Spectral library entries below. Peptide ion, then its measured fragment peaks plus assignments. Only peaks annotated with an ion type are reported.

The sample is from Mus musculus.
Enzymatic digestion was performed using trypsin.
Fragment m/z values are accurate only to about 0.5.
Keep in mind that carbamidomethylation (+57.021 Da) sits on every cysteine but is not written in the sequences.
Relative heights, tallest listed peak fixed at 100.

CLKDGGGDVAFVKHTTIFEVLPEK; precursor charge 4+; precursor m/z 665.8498
(373.2 100) (y3)
(803.3 55) (b8)
(804.4 35) (b8 M+1)
(246.2 34) (a2)
(402.2 30) (b3)
(861.4 27) (y7)
(714.4 24) (y6)
(486.3 22) (y4)
(974.5 17) (y8 or b18^2)
(147.1 17) (y1)
(585.3 15) (y5)
(902.4 11) (b9)
(880.5 10) (y15^2)
(451.7 10) (b9^2)
(715.4 10) (y6 M+1)
(187.1 9) (y3^2)
(274.2 9) (b2)
(786.3 8) (b8-NH3)
(1176.7 8) (y10)
(903.3 7) (b9 M+1)
(276.2 7) (y2)
(517.2 7) (b4)
(258.1 7) (y2-H2O)
(900.4 7) (b17^2)
(973.4 7) (b10)
(1075.7 6) (y9)
(355.2 5) (y3-H2O)
Confidence in the match: 99%

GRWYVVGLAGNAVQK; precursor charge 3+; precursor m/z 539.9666
(818.4 100) (b7)
(616.3 96) (y6)
(687.4 92) (y7)
(662.3 90) (b5)
(563.3 49) (b4)
(258.2 47) (y2-NH3)
(688.4 44) (y7 M+1)
(617.3 41) (y6 M+1)
(857.5 40) (y9)
(275.2 39) (y2)
(257.2 26) (y2-H2O)
(761.4 24) (b6)
(733.4 24) (a6)
(564.2 23) (b4 M+1)
(374.3 19) (y3)
(147.1 19) (y1)
(931.5 18) (b8)
(445.3 17) (y4)
(535.2 17) (a4)
(762.3 15) (b6 M+1)
(559.3 12) (y5)
(136.1 11) (imm. Y)
(214.1 10) (b2)
Confidence in the match: 99%

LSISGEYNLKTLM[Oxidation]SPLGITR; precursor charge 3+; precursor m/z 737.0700
(173.1 100) (a2)
(201.1 54) (b2)
(1104.6 19) (y10)
(949.0 18) (y17^2)
(890.4 17) (y8)
(373.2 16) (a4)
(743.3 13) (y7)
(911.4 12) (b17^2)
(617.0 12) (y11^2)
(905.3 11) (y16^2)
(656.4 10) (y6)
(175.1 10) (y1)
(446.4 8) (y4)
(1005.0 8) (y18^2)
(730.4 7) (y13^2)
(276.1 7) (y2)
Confidence in the match: 99%

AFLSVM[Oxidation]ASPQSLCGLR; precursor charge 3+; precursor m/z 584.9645
(191.1 100) (a2)
(930.5 68) (y8)
(705.2 60) (y6 or b13^2)
(219.0 55) (b2)
(465.7 45) (y8^2)
(505.4 33) (y4)
(175.1 31) (y1)
(833.5 22) (y7)
(401.2 20) (b4-H2O)
(618.4 19) (y5 or y11^2)
(345.2 14) (y3)
(1088.6 13) (y10)
Confidence in the match: 99%

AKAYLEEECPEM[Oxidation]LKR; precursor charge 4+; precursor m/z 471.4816
(725.4 100) (y11^2)
(175.1 70) (y1)
(789.4 67) (y6)
(547.3 40) (b5)
(434.2 37) (b4)
(692.3 32) (y5)
(416.3 29) (y3)
(303.2 28) (y2)
(790.5 26) (y6 M+1)
(676.4 26) (b6)
(475.2 25) (y7^2)
(243.2 21) (a3)
(158.1 19) (y1-NH3)
(271.1 18) (b3)
(596.3 17) (b10^2)
(403.2 14) (b7^2 or y9^3)
Confidence in the match: 99%

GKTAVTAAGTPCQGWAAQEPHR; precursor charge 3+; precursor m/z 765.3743
(808.4 100) (y7)
(1051.5 75) (y9)
(409.3 70) (y3)
(737.4 68) (y6)
(809.4 55) (y7 M+1)
(186.2 40) (b2)
(175.1 39) (y1)
(159.1 35) (imm. W)
(738.4 35) (y6 M+1)
(994.5 31) (y8)
(858.4 31) (b10)
(666.3 30) (y5)
(1179.6 30) (y10)
(1436.6 30) (y12)
(1052.4 29) (y9 M+1)
(718.8 25) (y12^2)
(995.5 22) (y8 M+1)
(538.2 22) (y4)
(1437.6 21) (y12 M+1)
(757.4 21) (b9)
(1180.6 20) (y10 M+1)
(358.2 19) (b4)
(859.4 14) (b10 M+1)
(840.4 14) (b10-H2O)
(667.2 13) (y5 M+1)
(629.3 13) (b7)
(700.5 12) (b8)
(287.2 11) (b3)
(457.2 11) (b5)
Confidence in the match: 99%